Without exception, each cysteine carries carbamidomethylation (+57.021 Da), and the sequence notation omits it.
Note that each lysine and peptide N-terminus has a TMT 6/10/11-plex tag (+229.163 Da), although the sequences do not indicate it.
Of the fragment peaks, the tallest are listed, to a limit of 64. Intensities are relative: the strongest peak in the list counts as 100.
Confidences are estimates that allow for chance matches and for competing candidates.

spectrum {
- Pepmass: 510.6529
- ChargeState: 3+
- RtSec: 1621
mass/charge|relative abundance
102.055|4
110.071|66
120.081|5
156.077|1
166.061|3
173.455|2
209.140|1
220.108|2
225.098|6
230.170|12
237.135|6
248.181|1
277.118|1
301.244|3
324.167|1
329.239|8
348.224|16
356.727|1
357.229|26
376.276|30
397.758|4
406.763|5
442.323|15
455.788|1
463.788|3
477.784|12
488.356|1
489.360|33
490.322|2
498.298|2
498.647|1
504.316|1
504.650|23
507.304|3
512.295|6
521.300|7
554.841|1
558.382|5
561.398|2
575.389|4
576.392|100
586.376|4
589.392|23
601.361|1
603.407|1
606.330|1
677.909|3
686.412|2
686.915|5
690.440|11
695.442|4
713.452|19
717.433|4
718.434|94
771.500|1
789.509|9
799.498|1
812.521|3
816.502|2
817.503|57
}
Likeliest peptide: VLFEVHSLK (0.99)
Mods: only the fixed ones; Chemical formula: C67[13C]8H122N14[15N]2O17; Cleavages seen: 8 of 8; Taxon: Homo sapiens
Marked peaks: 102.055 imm(E), 110.071 imm(H), 120.081 imm(F), 209.140 int. VH-CO, 225.098 int. HS, 230.170 whole tag, 237.135 int. VH, 277.118 int. FE, 301.244 a1, 324.167 int. VHS, 329.239 b1, 348.224 y4-H2O++, 357.229 y4++, 376.276 y1, 397.758 y5-H2O++, 406.763 y5++, 442.323 b2, 477.784 b6++, 489.360 y2, 504.650 precursor-H2O+++, 512.295 b7-H2O++, 521.300 b7++, 558.382 y3-H2O, 561.398 a3, 576.392 y3, 589.392 b3, 601.361 y8++, 690.440 a4, 695.442 y4-H2O, 713.452 y4, 718.434 b4, 789.509 a5, 799.498 b5-H2O, 812.521 y5, 817.503 b5

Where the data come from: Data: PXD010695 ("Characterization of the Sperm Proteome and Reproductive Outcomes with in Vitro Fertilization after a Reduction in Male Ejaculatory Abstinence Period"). The sample under study is from Homo sapiens. The proteins had been digested by trypsin. The fragmentation method was HCD, and the measurements were made on Orbitrap Fusion.